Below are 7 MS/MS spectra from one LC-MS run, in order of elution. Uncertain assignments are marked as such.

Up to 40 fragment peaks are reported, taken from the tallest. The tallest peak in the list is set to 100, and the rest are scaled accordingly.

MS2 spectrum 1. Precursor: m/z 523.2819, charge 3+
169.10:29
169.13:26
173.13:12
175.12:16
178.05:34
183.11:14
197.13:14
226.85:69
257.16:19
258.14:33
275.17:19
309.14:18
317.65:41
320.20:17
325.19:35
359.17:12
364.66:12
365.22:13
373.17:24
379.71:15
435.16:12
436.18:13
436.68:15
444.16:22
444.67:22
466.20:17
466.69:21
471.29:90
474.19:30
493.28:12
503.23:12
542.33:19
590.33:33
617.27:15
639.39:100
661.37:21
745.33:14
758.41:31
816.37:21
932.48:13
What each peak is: [(275.17, "y2 +QK"), (471.29, "y4 +PV"), (542.33, "y5 +A"), (639.39, "y6 +P"), (320.20, "y6(2+)"), (503.23, "b4"), (617.27, "b5 +N"), (309.14, "b5(2+)"), (745.33, "b6 +Q"), (373.17, "b6(2+)"), (816.37, "b7 +A"), (257.16, "y2-18"), (258.14, "y2-17"), (364.66, "b6-17(2+)"), (325.19, "int PVQ"), (365.22, "int PAPV"), (493.28, "int PAPVQ")]
Sequence: C(cam)KVN(deam)NQALPAPVQK
Match confidence: 85%
Alternative assignments: C(cam)KVNN(deam)QALPAPVQK, 10%
Same sequence; the site is what is uncertain.

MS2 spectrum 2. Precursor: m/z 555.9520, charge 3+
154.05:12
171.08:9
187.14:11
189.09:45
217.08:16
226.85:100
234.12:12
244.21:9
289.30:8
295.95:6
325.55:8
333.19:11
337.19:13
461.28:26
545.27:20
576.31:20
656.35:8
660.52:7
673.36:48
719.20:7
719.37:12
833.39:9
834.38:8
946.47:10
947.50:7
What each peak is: [(461.28, "y4"), (576.31, "y5 +D"), (673.36, "y6 +P"), (337.19, "y6(2+)"), (833.39, "y7 +C(cam)"), (946.47, "y8 +L"), (217.08, "b2 +SE"), (719.37, "b6"), (545.27, "b9(2+) +LC(cam)P"), (189.09, "a2")]
Sequence: SENFKLLC(cam)PDGTRK via the M+1 peak
Match confidence: 90%

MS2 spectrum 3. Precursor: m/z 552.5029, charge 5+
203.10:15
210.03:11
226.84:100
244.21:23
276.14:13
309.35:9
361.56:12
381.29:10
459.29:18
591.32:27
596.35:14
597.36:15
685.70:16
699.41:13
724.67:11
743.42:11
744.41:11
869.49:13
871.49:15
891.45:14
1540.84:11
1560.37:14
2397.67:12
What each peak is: [(459.29, "y5"), (596.35, "y6 +H"), (743.42, "y7 +F"), (871.49, "y8 +Q"), (203.10, "b2 +TT"), (591.32, "b5 +M(ox)KI"), (597.36, "y6 M+1")]
Sequence: TTM(ox)KIIPFNRIAIGEGQQFHLGAAK via the M+1 peak
Match confidence: 85%
Alternative assignments: another sequence or form, 15%

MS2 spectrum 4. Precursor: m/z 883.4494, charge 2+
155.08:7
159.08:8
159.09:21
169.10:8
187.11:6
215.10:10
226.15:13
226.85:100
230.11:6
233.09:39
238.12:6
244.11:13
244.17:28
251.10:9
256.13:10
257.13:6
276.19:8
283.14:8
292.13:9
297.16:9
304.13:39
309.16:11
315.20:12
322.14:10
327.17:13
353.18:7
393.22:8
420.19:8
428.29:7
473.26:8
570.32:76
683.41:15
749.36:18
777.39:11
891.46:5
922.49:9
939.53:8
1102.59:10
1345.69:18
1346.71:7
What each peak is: [(244.17, "y2 +PK"), (315.20, "y3 +A"), (570.32, "y6 +PGT"), (683.41, "y7 +I"), (939.53, "y9 +QQ"), (251.10, "b2 +YS"), (226.15, "y2-18"), (922.49, "y9-17"), (233.09, "b2-18"), (230.11, "int GTA"), (238.12, "int PGT-18"), (256.13, "int PGT"), (327.17, "int PGTA"), (159.09, "immonium W")]
Sequence: YSSVGWFQQIPGTAPK
Match confidence: 90%

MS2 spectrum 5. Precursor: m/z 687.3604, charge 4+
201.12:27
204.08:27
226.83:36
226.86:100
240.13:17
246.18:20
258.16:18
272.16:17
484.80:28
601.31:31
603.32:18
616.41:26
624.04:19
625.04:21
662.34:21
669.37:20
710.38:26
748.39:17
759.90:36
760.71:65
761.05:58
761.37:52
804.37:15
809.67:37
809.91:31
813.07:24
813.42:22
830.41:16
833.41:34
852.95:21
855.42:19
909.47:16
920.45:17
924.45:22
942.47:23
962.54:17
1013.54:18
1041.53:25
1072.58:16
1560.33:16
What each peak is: [(246.18, "y2 +VK"), (616.41, "y6"), (962.54, "y9 +SC(cam)V"), (603.32, "y11(2+) +KD"), (710.38, "y13(2+) +DV"), (759.90, "y14(2+) +V"), (852.95, "y15(2+) +W"), (669.37, "b6"), (855.42, "b8 +AD"), (942.47, "b9 +S"), (1041.53, "b10 +V"), (924.45, "b9-18"), (1013.54, "a10"), (272.16, "int GTL")]
Sequence: GQREVVADSVWVDVKDSC(cam)VGTLVVK via the M+1 peak
Match confidence: 90%

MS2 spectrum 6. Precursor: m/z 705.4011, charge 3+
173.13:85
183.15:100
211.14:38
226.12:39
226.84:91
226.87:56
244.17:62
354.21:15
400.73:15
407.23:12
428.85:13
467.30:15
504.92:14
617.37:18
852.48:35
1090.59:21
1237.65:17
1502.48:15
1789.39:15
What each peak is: [(244.17, "y2 +PK"), (407.23, "y3 +Y"), (617.37, "y5 +PL"), (1090.59, "y10"), (1237.65, "y11 +F"), (852.48, "y15(2+)"), (173.13, "a2"), (354.21, "int PQK")]
Sequence: SIPIPQKLFGEVTSPLYPK
Match confidence: 90%

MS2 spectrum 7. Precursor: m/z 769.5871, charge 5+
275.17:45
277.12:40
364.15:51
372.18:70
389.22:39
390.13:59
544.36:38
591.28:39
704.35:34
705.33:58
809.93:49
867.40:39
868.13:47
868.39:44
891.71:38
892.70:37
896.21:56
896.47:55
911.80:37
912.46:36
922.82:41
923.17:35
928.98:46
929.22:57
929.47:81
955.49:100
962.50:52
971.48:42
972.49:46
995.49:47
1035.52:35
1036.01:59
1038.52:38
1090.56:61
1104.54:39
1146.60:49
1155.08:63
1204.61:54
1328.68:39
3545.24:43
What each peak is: [(275.17, "y2 +QK"), (389.22, "y3 +N"), (591.28, "y5 +SN(deam)"), (705.33, "y6 +N"), (868.39, "y7 +Y"), (971.48, "y16(2+)"), (1036.01, "y17(2+) +E"), (1104.54, "y18(2+) +H"), (1155.08, "y19(2+) +T"), (1204.61, "y20(2+) +V"), (995.49, "b17(2+)"), (962.50, "y16-18(2+)"), (809.93, "b14-18(2+)"), (372.18, "int EEI"), (390.13, "int MEE")]
Sequence: MMEEIVKYEALVVTHESTIRFLQDIYNSN(deam)NQK
Match confidence: 55%
Alternative assignments: MMEEIVKYEALVVTHESTIRFLQDIYNSNN(deam)QK, 25%; another sequence or form, 20%
Same sequence; the site is what is uncertain.

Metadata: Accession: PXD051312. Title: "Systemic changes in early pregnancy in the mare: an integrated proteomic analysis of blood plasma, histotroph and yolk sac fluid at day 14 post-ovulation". Taxonomy: Equus caballus. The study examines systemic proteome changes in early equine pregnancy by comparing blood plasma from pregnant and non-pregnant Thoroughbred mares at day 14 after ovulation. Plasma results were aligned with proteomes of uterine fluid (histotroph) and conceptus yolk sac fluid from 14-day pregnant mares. Recorded for this sample: health: non-pregnant; time: day 14 post-ovulation. The proteins underwent trypsin digestion. Method used for fragmentation: HCD.